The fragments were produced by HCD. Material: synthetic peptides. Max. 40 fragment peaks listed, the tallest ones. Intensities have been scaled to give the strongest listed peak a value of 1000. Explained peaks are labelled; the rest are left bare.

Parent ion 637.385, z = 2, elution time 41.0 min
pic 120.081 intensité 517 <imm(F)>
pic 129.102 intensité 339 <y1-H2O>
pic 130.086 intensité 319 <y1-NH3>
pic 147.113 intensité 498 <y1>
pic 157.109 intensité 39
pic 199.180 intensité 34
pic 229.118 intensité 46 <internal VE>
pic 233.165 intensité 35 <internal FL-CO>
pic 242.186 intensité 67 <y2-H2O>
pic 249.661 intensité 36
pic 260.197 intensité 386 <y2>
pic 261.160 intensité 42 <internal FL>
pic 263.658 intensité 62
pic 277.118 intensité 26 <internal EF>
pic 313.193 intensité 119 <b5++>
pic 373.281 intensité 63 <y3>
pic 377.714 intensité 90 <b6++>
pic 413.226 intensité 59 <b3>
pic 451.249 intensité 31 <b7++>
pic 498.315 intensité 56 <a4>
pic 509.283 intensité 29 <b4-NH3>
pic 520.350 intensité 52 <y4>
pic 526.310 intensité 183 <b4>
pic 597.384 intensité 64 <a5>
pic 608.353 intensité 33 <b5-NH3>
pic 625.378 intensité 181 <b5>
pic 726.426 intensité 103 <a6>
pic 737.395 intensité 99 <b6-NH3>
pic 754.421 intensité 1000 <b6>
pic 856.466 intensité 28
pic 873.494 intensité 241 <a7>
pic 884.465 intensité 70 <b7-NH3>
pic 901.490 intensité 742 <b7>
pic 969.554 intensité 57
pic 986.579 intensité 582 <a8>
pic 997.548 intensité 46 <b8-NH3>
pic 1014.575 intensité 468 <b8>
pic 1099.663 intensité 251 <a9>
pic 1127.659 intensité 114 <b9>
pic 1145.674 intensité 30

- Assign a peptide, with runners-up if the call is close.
  RQQIVEFLLK
Est. probability: 99%

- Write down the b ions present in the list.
  b3, b4, b5, b6, b7, b8 and b9.

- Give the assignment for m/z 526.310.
  For m/z 526.310, the assignment is b4: the first 4 residues (RQQI), charge 1+.

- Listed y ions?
  y1, y2, y3 and y4.

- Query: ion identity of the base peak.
  m/z 754.421 corresponds to b6, i.e. the first 6 residues (RQQIVE), charge 1+.